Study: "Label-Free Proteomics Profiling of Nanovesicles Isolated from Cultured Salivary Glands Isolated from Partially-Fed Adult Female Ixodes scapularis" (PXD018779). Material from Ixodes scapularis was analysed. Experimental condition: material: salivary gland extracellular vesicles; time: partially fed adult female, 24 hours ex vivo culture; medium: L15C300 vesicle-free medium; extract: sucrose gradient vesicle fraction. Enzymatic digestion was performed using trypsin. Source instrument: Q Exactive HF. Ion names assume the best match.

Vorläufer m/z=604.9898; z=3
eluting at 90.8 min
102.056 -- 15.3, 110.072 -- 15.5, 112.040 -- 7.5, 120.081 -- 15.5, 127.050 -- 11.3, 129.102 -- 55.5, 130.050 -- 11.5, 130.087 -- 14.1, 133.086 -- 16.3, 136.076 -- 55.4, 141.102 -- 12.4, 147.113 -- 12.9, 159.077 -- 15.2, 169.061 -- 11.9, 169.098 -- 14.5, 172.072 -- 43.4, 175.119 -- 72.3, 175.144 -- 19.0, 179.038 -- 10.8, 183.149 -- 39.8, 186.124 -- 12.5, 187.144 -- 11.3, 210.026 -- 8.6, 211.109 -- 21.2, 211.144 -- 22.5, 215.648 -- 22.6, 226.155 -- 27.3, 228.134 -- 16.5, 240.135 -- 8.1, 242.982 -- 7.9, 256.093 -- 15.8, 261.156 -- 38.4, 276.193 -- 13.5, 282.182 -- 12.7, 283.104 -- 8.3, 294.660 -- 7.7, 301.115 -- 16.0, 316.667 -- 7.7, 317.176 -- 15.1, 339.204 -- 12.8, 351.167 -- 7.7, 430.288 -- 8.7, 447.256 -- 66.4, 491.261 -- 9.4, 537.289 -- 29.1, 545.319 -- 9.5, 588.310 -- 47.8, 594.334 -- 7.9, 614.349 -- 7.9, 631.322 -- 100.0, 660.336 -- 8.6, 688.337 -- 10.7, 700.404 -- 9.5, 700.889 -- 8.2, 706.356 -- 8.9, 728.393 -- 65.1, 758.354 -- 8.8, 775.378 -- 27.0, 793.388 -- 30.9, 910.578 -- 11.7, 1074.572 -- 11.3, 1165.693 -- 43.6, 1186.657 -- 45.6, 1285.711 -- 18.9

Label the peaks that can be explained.
m/z 175.119: y1 +R
m/z 430.288: y3 +VR
m/z 215.648: y3++
m/z 545.319: y4 +D
m/z 660.336: y5 +D
m/z 775.378: y6 +D
m/z 537.289: y9++ +GLK
m/z 1186.657: y10 +L
m/z 1285.711: y11 +V
m/z 130.050: b1 +(+42.01)-S
m/z 301.115: b3 +GN
m/z 758.354: y6-NH3
m/z 169.061: b2-H2O
m/z 283.104: b3-H2O
m/z 102.056: a1
m/z 159.077: a2

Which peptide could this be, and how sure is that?
(+42.01)-SGNLNVLGLKDDDVRR
Reliability: very high, 99%

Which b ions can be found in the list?
b1 and b3.

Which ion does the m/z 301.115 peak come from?
m/z 301.115 is identified as b3, representing the first 3 residues (SGN), charge 1+.

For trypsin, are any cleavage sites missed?
2, after K10 and R15.